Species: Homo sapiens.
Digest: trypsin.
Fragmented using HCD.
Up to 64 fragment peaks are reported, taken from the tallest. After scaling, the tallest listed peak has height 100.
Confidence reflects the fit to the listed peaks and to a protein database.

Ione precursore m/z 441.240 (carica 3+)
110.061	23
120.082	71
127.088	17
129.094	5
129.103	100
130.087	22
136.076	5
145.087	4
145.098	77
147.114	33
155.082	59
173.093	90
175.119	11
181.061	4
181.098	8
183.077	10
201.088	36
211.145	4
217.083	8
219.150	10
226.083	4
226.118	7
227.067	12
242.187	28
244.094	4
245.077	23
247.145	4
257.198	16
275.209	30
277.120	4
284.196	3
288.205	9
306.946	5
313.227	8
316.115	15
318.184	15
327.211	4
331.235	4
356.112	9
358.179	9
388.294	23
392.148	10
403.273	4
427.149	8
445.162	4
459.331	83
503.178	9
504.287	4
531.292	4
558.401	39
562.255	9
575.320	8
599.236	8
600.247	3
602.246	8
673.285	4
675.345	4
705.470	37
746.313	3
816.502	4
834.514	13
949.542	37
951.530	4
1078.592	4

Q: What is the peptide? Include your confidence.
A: TAAEN(+0.98)EFVALKK
Posterior probability: 99%
Other contenders: none in contention

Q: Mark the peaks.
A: 129.103 = y1-H2O+ | 173.093 = b2+ | 459.331 = y4+ | 145.098 = a2+ | 120.082 = imm. F | 155.082 = b2-H2O+ | 558.401 = y5+ | 949.542 = y8+ | 705.470 = y6+ | 201.088 = internal-AE | 147.114 = y1+ | 275.209 = y2+ | 242.187 = internal-LK | 388.294 = y3+ | 245.077 = internal-EN(+0.98) | 130.087 = y1-NH3+ | 257.198 = y2-H2O+ | 318.184 = internal-FVA | 316.115 = internal-AEN(+0.98) | 834.514 = y7+ | 227.067 = internal-EN(+0.98)-H2O | 219.150 = internal-FV-CO | 392.148 = internal-N(+0.98)EF | 183.077 = internal-AE-H2O | 599.236 = b6-H2O+ | 217.083 = internal-EN(+0.98)-CO | 313.227 = internal-ALK | 575.320 = y10++ | 226.118 = b3-H2O+ | 247.145 = internal-FV | 816.502 = y7-H2O+ | 1078.592 = y9+ | 445.162 = internal-AEN(+0.98)E | 277.120 = internal-EF | 284.196 = internal-VAL

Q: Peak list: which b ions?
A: b2.

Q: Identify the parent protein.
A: Keratin, type II cytoskeletal 75 (KRT75, O95678), residues 247 to 258.

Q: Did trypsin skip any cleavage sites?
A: 1, located after K11.

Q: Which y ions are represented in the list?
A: y1, y2, y3, y4, y5, y6, y7, y8, y9 and y10.